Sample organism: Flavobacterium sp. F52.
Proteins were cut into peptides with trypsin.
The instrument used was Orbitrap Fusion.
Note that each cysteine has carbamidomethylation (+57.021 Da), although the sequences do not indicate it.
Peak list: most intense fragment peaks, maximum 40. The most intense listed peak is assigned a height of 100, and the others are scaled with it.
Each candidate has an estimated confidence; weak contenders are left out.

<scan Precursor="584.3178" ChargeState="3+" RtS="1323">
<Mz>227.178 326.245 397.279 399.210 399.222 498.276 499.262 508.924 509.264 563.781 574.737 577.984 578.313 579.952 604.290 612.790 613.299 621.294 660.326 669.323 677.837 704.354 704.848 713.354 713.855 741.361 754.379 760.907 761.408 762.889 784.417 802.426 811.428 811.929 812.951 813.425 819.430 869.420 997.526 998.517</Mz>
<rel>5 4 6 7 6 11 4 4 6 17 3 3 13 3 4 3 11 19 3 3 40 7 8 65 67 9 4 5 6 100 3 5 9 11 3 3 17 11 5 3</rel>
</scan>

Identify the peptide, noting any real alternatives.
{"LLVALDEKQQDVSHR": 0.99}

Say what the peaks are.
y13++ 762.889
y12++ M+1 713.855
y12++ 713.354
y11++ 677.837
y10++ 621.294
y9++ 563.781
y14++ 819.430
prec-H2O+++ 578.313
y7 869.420
y5 613.299
y4 498.276
y6 741.361
y12-NH3++ 704.848
y12-H2O++ 704.354
y3 399.210
b4 397.279
internal VALD 399.222
b3 326.245
y8++ 499.262
y13-NH3++ 754.379
y11-NH3++ 669.323

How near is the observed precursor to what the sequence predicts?
The m/z should be 584.3197 in theory, so the error is -3.3 ppm.

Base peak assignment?
m/z 762.889, ion y13++, the last 13 residues (VALDEKQQDVSHR), charge 2+.